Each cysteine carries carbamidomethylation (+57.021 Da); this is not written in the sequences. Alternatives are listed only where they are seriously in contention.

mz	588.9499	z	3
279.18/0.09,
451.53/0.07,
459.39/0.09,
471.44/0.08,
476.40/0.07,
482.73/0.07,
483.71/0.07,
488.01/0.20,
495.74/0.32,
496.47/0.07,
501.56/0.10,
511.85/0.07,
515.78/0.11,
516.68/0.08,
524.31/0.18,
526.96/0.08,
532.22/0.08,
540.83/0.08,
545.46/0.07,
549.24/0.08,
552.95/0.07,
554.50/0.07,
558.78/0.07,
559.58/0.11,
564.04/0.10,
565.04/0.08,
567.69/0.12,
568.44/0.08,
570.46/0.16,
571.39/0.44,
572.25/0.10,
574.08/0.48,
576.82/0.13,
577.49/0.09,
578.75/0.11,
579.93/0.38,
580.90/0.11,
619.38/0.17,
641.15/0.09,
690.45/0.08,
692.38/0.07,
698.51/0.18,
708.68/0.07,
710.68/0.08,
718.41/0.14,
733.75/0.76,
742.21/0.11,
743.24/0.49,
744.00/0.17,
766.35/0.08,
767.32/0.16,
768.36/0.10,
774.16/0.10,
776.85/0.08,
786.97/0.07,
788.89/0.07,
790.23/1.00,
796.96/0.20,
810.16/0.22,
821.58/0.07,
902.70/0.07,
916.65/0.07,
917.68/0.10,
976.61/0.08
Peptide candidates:
#1 [Carbamyl]-RQENFAEEVMNQVK, fairly high, 85%
Chemical formula: C73H117N23O26S | Precursor mass error: +1.0 ppm | Intensity explained: 19% | Bond coverage: 4 of 13 | Neutral mass: 1763.828 Da | Order taken from the database: R1-N4, F5-A6, E7-V9, M10-V13
Interpreted peaks: {"619.38": "y5+", "976.61": "y8+ +EEV", "571.39": "b4+", "574.08": "b9++", "810.16": "b13++", "524.31": "y9++ or b8++", "718.41": "y6+ or b5+", "572.25": "b4+ isotope"}

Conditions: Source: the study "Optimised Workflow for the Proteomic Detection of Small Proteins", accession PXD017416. Sample from Bacillus subtilis subsp. subtilis str. 168. Enzyme used for proteolysis: trypsin. Fragmented using CID. MS2 resolution: low (0.5 m/z tolerance).